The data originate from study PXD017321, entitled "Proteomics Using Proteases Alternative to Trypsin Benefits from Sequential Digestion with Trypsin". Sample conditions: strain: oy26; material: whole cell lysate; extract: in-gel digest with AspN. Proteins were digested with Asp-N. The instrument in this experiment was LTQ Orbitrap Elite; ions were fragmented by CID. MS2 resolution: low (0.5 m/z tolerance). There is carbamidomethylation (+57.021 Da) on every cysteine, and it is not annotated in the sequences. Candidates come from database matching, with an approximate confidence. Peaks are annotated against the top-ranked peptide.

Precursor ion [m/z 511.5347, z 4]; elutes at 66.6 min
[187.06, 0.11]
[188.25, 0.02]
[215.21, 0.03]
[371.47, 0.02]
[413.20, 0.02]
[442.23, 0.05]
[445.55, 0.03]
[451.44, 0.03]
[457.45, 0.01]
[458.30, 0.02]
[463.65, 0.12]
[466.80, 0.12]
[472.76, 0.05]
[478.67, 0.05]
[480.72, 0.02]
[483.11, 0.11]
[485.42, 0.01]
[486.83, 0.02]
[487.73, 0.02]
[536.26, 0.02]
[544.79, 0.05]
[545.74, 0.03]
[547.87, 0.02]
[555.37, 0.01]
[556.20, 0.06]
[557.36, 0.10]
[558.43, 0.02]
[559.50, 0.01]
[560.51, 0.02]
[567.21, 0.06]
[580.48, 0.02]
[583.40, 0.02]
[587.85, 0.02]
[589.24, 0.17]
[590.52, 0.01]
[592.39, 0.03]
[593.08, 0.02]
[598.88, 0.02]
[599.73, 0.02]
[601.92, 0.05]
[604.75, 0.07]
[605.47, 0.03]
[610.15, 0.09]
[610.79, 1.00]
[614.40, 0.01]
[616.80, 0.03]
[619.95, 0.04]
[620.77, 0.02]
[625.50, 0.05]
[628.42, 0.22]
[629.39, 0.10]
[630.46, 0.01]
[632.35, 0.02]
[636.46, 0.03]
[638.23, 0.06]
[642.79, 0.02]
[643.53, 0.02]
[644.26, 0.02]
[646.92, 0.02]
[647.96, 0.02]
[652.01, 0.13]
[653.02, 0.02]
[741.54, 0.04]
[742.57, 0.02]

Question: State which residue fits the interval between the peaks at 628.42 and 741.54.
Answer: Observed difference: 113.12. Matching residue: leucine or isoleucine (L/I). Residue mass: 113.08.

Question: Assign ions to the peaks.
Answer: a2 (187.06) | b2 (215.21) | y5 (557.36) | y5 isotope (558.43) | y15+++ (610.79) | y11++ (625.50) | y6 (628.42) | b10++ (652.01) | y7 (741.54) | y7 isotope (742.57)

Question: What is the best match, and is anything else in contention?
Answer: DVYRLM[Oxidation]HENKIAGRIVL
Match confidence: very strong, 99%

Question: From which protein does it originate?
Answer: Alcohol dehydrogenase (adh1, P00332), residues 330 to 346.

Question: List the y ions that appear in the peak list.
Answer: y5, y6, y7, y11 and y15.

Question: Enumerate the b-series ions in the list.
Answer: b2 and b10.

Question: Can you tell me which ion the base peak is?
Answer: m/z 610.79 is labelled y15+++, which refers to the last 15 residues (YRLMHENKIAGRIVL), charge 3+.